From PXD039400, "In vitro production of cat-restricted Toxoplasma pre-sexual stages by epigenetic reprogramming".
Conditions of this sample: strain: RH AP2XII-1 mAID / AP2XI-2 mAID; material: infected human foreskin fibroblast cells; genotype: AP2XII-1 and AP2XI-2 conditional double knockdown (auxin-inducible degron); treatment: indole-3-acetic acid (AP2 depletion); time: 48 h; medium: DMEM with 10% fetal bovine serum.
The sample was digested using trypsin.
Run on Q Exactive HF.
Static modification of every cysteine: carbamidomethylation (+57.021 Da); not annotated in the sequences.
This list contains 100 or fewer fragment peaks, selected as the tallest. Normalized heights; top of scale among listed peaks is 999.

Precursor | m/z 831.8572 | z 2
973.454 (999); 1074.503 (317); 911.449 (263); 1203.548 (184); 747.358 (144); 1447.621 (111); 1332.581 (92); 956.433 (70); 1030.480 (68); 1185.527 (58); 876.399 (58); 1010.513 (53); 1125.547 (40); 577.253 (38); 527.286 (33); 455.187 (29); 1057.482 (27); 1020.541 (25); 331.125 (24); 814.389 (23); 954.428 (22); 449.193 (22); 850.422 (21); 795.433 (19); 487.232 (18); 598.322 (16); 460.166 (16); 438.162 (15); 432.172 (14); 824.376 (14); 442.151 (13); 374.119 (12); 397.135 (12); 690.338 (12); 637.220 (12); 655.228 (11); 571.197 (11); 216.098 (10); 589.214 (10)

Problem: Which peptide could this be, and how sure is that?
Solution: TNDEETPEGLQNCR - secure

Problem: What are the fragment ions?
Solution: b2 = 216.10 | b3 = 331.13 | DEE internal = 374.12 | y3-NH3 = 432.17 | y3 = 449.19 | b4 = 460.17 | y8++ = 487.23 | b5-H2O = 571.20 | y4 = 577.25 | b5 = 589.21 | y5 = 690.34 | y6 = 747.36 | y7 = 876.40 | y8-NH3 = 956.43 | y8 = 973.45 | y9-NH3 = 1057.48 | y9 = 1074.50 | y10-H2O = 1185.53 | y10 = 1203.55 | y11 = 1332.58 | y12 = 1447.62

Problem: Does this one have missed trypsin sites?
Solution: None present.

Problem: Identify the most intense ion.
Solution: m/z 973.454, ion y8, the last 8 residues (PEGLQNCR), charge 1+.

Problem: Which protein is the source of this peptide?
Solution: HEAT repeat-containing protein (BN1205_026320, B6KJ39, Toxoplasma gondii), residues 338 to 351.